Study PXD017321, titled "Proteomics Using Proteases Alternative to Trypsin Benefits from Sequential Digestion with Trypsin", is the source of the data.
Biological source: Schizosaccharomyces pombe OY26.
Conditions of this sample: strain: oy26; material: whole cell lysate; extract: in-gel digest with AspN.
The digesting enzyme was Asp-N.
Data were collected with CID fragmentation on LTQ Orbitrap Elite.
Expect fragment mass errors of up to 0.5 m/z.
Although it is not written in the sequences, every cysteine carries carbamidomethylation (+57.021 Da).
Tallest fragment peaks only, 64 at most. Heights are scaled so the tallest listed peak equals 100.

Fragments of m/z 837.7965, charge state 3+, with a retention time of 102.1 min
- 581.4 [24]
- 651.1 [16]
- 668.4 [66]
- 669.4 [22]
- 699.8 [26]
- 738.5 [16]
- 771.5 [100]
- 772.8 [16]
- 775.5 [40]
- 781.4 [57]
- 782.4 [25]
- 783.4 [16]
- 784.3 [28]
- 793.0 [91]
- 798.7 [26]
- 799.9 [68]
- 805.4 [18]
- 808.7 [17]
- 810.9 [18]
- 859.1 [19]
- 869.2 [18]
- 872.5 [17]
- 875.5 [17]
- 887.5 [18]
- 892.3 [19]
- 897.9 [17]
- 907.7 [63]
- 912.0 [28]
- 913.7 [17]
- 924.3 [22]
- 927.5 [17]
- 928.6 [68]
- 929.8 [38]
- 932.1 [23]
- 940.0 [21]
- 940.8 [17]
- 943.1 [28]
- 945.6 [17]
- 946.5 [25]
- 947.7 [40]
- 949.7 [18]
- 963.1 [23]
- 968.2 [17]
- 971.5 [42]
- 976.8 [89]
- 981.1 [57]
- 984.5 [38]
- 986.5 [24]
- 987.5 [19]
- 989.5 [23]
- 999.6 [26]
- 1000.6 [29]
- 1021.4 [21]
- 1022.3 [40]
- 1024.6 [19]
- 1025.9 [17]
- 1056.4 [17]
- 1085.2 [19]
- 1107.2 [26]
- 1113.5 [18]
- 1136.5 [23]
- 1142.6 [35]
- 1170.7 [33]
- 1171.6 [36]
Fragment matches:
581.4	y(5)
668.4	y(6)
781.4	y(7)
928.6	y(8)
999.6	y(9)
1113.5	y(10)
1170.7	y(11)
971.5	y(20)^2+
1142.6	y(24)^2+
1171.6	b(13)
799.9	y(16)^2+ or y(25)^3+
669.4	y(6) isotope
782.4	y(7) isotope
Best candidate: DIAGLTKGASTGVGLGNAFLSHVRAV
How sure: very high
Close rivals: none close
PTMs: none | Elemental formula: C110H183N33O34 | Theoretical neutral mass: 2510.3605 Da | Precursor error: +2.8 ppm | Share of listed intensity explained: 27% | Bond coverage: 10 of 25 | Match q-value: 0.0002 | Organism: Schizosaccharomyces pombe | Order not shown by the fragments: D1-I2, A3-T6, K7-V13, G14-L15, H22-V26